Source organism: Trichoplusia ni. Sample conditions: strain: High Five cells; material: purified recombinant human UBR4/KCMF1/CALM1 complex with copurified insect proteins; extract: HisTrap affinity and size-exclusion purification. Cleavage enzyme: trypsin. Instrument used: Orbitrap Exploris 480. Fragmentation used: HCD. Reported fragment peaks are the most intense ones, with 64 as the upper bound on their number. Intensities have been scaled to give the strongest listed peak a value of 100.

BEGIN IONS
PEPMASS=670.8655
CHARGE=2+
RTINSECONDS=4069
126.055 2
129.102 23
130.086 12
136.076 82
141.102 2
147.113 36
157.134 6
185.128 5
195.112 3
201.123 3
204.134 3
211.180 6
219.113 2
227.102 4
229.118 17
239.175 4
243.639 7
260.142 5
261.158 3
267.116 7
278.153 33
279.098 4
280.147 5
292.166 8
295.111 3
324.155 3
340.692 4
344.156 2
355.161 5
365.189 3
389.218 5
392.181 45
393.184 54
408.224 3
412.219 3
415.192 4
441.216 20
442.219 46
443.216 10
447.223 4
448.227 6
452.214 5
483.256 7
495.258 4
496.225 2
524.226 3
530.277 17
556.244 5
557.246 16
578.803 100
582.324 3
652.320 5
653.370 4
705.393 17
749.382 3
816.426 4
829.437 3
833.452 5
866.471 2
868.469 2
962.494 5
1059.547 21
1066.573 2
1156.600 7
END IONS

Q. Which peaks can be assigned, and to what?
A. y1 +K (147.113), y2 +G (204.134), y3 +G (261.158), y4 +F (408.224), y5 +S (495.258), y7 +PL (705.393), y8 +Q (833.452), y9 +E (962.494), y10 +P (1059.547), y10^2 (530.277), y11 +P (1156.600), y11^2 (578.803), b2 +IA (185.128), y1-18 (129.102), y1-17 (130.086), y8-17 (816.426), a2 (157.134), internal PPE (324.155), internal PEQ (355.161), internal PPEQ (452.214)

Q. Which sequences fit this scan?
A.
1) IAPPEQPLSFGGK, 0.99